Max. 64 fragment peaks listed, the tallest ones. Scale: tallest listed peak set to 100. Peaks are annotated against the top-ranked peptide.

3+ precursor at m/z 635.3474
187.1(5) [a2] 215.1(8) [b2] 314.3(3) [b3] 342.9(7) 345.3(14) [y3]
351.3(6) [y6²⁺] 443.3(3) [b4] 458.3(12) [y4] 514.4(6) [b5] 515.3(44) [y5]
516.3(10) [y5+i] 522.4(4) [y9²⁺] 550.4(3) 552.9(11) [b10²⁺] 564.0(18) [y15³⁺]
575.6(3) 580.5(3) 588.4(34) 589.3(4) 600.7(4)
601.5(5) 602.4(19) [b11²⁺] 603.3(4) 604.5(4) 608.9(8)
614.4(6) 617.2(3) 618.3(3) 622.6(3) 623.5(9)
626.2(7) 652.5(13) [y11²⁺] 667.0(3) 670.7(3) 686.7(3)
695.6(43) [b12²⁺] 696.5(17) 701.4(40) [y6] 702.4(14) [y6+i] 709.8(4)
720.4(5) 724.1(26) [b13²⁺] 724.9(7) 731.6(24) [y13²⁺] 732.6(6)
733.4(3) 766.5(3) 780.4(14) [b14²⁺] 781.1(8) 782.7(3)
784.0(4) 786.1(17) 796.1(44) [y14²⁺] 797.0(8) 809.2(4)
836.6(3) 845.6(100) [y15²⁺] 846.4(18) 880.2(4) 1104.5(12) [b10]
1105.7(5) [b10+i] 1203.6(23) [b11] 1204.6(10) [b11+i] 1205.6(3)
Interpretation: TLVEASPYDKVWGIGLR (confident, 99%)
Precursor mass error: +0.0 ppm; Matched intensity: 69%; Precursor neutral mass: 1903.020 Da

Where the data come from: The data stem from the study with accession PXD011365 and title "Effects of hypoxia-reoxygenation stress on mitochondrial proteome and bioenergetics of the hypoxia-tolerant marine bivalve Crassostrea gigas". Sample: Magallana gigas. Protease used: trypsin. MS2 resolution: low (0.5 m/z tolerance).